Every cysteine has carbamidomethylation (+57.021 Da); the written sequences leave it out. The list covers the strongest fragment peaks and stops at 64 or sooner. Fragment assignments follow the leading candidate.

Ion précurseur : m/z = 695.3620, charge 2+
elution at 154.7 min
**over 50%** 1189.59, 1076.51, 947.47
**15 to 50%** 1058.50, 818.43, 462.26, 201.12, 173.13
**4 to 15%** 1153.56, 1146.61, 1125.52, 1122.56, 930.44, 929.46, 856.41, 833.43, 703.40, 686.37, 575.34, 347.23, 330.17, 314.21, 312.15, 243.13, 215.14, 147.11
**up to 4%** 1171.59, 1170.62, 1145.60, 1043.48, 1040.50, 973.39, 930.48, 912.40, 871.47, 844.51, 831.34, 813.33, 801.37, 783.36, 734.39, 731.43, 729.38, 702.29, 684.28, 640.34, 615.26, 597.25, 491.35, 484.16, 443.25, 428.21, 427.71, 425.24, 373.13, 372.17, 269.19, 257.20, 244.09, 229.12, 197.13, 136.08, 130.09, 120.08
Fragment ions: 147.11 y1 +K | 347.23 y3 +TV | 462.26 y4 +D | 575.34 y5 +I | 703.40 y6 +Q | 818.43 y7 +D | 947.47 y8 +E | 1076.51 y9 +E | 1189.59 y10 +L | 201.12 b2 +SL | 314.21 b3 +L | 443.25 b4 +E | 1043.48 b9 | 130.09 y1-NH3 | 686.37 y6-NH3 | 929.46 y8-H2O | 930.44 y8-NH3 | 1058.50 y9-H2O | 1171.59 y10-H2O | 425.24 b4-H2O | 173.13 a2 | 215.14 internal LE-CO | 229.12 internal ID | 243.13 internal LE | 244.09 internal DQ | 312.15 internal IDT-H2O | 330.17 internal IDT | 372.17 internal LEE | 373.13 internal EDQ
Peptide call: SLLEEDQIDTVK
Est. probability: 0.99
Also possible: none found
Formula: C59H100N14O24
Calculated monoisotopic mass: 1388.7035 Da
Precursor error: +4.3 ppm
Protein: Phosphoglycerate kinase (pgk, A0A0V8RR38)
Neutral mass: 1388.709 Da
Residues whose order the peaks leave open: S1-L2, T10-V11

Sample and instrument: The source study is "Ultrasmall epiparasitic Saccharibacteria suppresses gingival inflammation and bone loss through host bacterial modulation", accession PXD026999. The analysed material came from Schaalia odontolytica. Sample conditions: material: cell wall; medium: brain heart infusion (BHI) broth; time: 24 h growth; extract: mutanolysin-released cell wall proteins. Peptides were generated by digestion with trypsin. The spectra were recorded on Orbitrap Fusion.